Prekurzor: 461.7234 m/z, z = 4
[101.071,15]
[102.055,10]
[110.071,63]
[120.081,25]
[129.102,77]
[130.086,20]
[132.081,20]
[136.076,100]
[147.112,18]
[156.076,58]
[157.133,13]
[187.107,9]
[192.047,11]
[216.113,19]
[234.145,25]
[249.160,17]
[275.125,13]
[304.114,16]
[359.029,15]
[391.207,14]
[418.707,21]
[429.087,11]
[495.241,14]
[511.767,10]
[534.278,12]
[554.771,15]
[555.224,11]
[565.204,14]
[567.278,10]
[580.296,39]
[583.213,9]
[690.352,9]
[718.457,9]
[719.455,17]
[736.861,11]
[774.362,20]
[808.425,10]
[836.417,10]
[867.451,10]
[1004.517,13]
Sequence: TSDVQYQVSPFNHGHK
Confidence: 0.80
Alternatives: -
Observed mass: 1842.864 Da
Annotation: 101.071 Imm-Q, 110.071 Imm-H, 120.081 Imm-F, 129.102 y1-H2O, 130.086 y1-NH3, 136.076 Imm-Y, 147.112 y1, 304.114 b3, 418.707 y7 2+, 511.767 y9 2+, 567.278 y10-NH3 2+, 836.417 y7, 1004.517 y9-H2O

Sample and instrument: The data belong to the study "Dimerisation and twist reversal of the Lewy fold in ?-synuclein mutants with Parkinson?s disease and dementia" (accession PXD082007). The sample originates from Homo sapiens. Conditions of this sample: material: brain; extract: sarkosyl-insoluble fraction; method: label-free LC-MS/MS, Q Exactive Plus. Protein digestion was performed with trypsin. Fragmentation: HCD.